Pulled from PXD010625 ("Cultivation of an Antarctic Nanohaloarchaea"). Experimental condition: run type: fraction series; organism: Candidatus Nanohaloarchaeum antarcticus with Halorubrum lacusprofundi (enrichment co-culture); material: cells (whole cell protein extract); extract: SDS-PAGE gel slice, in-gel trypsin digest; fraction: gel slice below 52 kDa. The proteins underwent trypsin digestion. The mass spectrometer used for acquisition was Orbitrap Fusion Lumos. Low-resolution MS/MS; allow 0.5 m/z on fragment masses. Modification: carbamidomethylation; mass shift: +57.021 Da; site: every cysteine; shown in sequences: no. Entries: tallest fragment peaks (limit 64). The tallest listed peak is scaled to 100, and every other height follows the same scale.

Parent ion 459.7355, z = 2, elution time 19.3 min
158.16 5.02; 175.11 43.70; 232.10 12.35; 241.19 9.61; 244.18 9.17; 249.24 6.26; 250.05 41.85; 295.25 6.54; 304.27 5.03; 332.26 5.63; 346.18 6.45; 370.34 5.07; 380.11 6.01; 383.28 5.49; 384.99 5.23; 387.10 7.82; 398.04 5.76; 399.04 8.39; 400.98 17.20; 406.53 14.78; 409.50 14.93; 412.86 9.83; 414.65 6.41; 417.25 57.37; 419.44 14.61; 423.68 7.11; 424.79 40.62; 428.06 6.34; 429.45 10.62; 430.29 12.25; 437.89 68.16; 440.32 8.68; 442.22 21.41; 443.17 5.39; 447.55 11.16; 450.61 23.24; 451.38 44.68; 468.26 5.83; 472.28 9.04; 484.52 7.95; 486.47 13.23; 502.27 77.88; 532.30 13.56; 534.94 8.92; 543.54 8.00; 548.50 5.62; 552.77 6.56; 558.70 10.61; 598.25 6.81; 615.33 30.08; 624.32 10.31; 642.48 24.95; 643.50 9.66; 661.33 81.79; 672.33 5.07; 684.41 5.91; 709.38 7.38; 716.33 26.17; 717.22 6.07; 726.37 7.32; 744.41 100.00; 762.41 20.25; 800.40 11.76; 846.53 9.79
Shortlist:
* TREDLER, firm
Modified residues: none | Calculated monoisotopic mass: 917.4567 Da | Precursor mass error: -0.2 ppm | Measured neutral mass: 917.456 Da | Residues the ladder does not order: none
Identified fragments: 158.16 y1-NH3, 175.11 y1, 241.19 b2-NH3, 304.27 y2, 387.10 b3, 409.50 y6++, 417.25 y3, 450.61 prec-H2O++, 502.27 b4, 532.30 y4, 598.25 b5-NH3, 615.33 b5, 661.33 y5, 716.33 a6, 726.37 b6-H2O, 744.41 b6, 800.40 y6-NH3